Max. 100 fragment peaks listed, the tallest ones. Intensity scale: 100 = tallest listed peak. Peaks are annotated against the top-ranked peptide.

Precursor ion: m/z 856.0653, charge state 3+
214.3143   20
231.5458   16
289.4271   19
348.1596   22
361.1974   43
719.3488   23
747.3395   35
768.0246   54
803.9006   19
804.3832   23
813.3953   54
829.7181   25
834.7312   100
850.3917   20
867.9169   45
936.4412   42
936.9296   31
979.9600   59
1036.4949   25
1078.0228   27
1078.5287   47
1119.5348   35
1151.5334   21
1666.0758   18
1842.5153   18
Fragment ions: y2+ (361.1974); y11++ (747.3395); y12++ (803.9006); y13++ (867.9169); y14++ (936.4412); y15++ (979.9600); y16++ (1036.4949); b3+ (348.1596); prec-CH4SO+++ (834.7312); prec-NH3+++ (850.3917)
Putative peptide: SIM(+15.99)M(+15.99)LSHQLSTQC(+57.02)IREEEWR
Confidence: 0.90
Formula: C106H172N32O36S3 | Calculated mass: 2565.1774 Da | Intensity explained: 49% | Backbone bonds with an ion: 8 of 19 | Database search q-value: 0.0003 | Source protein: Nephrocystin 3-like N-terminal domain-containing protein (ASPBRDRAFT_162737, A0A1L9U5M6) | Neutral mass: 2565.174 Da

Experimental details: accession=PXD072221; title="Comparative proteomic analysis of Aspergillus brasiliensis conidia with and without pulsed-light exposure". The sample was prepared from Aspergillus brasiliensis CBS 101740. The sample: strain: CBS 101740; material: conidia; treatment: pulsed light; dose: 1.24 J/cm2. Proteins were cut into peptides with trypsin. MS used: Q Exactive HF.